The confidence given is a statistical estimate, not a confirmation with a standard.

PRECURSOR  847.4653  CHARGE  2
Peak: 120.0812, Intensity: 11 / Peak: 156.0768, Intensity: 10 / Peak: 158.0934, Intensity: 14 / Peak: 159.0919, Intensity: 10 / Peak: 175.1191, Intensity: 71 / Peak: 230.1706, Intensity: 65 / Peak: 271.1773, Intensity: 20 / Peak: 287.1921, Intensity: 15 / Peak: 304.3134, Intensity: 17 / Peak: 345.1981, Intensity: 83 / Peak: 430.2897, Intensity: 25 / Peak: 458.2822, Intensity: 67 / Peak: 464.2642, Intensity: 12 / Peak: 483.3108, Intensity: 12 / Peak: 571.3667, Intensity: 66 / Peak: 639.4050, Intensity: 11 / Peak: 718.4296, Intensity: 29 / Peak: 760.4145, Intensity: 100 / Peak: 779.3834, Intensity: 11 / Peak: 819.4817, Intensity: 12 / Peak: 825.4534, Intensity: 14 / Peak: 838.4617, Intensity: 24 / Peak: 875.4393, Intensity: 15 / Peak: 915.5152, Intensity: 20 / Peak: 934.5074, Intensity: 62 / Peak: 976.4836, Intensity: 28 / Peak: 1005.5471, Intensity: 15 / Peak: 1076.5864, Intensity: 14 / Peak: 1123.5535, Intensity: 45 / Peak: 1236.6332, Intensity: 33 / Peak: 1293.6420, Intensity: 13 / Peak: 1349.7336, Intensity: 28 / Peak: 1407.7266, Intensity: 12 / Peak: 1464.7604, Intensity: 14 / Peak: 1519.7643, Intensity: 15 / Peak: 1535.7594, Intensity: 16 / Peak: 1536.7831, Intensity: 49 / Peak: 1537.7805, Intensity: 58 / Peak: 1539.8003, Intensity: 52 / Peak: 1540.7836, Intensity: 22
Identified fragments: y1 (175.1191), y7 (760.4145), y8 (875.4393), y9 (976.4836), y10 (1123.5535), y12 (1349.7336), b1 (345.1981), b2 (458.2822), b3 (571.3667), b4 (718.4296), b5 (819.4817), b6 (934.5074), b7 (1005.5471), b8 (1076.5864), b9 (1236.6332), b10 (1293.6420), y1-NH3 (158.0934), y2-NH3 (271.1773), a2 (430.2897), parent-H2O^2 (838.4617), F immonium (120.0812), cleaved tag (230.1706)
Peptide: (tmt)-DLLFTDAAC(cam)GLLR (confidence 99%)
Mods: a TMT 6/10/11-plex tag on the N-terminus and carbamidomethylation on C9 | Chemical formula: C72[13C]4H125N18[15N]O22S | Calculated mass: 1692.9072 Da | Intensity explained: 69% | Order not fixed by the main ion series: none

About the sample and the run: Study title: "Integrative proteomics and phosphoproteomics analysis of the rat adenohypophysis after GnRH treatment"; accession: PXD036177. Organism: Rattus norvegicus. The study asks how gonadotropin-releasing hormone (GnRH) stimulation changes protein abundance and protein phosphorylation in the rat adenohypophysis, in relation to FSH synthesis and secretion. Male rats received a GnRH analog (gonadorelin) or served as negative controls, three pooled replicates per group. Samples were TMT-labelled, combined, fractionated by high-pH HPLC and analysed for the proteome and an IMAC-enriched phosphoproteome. Enzymatic digestion was performed using trypsin. Instrument: Q Exactive HF (fragmentation by HCD).